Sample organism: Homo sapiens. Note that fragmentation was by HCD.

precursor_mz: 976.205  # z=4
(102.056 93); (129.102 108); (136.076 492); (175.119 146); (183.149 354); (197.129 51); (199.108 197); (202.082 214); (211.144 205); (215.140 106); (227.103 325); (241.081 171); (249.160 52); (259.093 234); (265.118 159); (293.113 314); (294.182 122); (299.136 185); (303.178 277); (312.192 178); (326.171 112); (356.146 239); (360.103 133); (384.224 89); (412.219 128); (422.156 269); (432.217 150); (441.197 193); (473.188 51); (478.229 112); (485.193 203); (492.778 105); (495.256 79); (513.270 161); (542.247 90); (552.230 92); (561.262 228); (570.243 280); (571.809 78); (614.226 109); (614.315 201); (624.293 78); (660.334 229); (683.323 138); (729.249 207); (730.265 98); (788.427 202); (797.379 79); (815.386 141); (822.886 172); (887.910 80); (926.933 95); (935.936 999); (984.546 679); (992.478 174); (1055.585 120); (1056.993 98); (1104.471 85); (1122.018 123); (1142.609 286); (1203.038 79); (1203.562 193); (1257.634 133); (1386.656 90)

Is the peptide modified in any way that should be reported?
The answer is no.

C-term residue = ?
R = arginine.

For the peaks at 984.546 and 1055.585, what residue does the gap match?
The difference is 71.039, which corresponds to alanine (A), residue mass 71.037.

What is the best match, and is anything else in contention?
SNPLTSSQPIDDEIYEELPEEEEDSAPVKVEEQR, 99%

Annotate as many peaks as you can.
102.056 -> imm(E), 136.076 -> imm(Y), 175.119 -> y(1)+, 183.149 -> internal PL-CO, 197.129 -> internal PV, 199.108 -> internal PE-CO, 202.082 -> b(2)+, 211.144 -> internal PL, 215.140 -> internal LT, 227.103 -> internal PE, 241.081 -> internal EE-H2O, 259.093 -> internal EE, 265.118 -> internal YE-CO, 293.113 -> internal YE, 294.182 -> internal PLT-H2O, 299.136 -> b(3)+, 303.178 -> y(2)+, 312.192 -> internal PLT, 326.171 -> internal PID, 356.146 -> internal PEE, 360.103 -> internal DDE, 384.224 -> a(4)+, 412.219 -> b(4)+, 422.156 -> internal YEE, 432.217 -> y(3)+, 441.197 -> internal PIDD, 473.188 -> internal IDDE, 492.778 -> y(8)++, 495.256 -> b(5)-H2O+, 513.270 -> b(5)+, 561.262 -> y(4)+, 570.243 -> internal PIDDE, 571.809 -> y(10)++, 614.226 -> internal PEEEE, 614.315 -> internal PLTSSQ, 624.293 -> y(16)+++, 660.334 -> y(5)+, 683.323 -> internal PIDDEI, 788.427 -> y(6)+, 797.379 -> b(8)-H2O+, 815.386 -> b(8)+, 822.886 -> y(14)++, 926.933 -> y(16)-H2O++, 935.936 -> y(16)++, 984.546 -> y(8)+, 992.478 -> y(17)++, 1055.585 -> y(9)+, 1056.993 -> y(18)++, 1142.609 -> y(10)+, 1203.038 -> y(20)++, 1257.634 -> y(11)+

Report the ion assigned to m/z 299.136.
Ion b(3)+ is the peak at m/z 299.136: the first 3 residues (SNP), charge 1+.

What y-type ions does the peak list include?
y1, y2, y3, y4, y5, y6, y8, y9, y10, y11, y14, y16, y17, y18 and y20.

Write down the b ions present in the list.
b2, b3, b4, b5 and b8.

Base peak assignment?
That peak, m/z 935.936, is y(16)++: the last 16 residues (PEEEEDSAPVKVEEQR), charge 2+.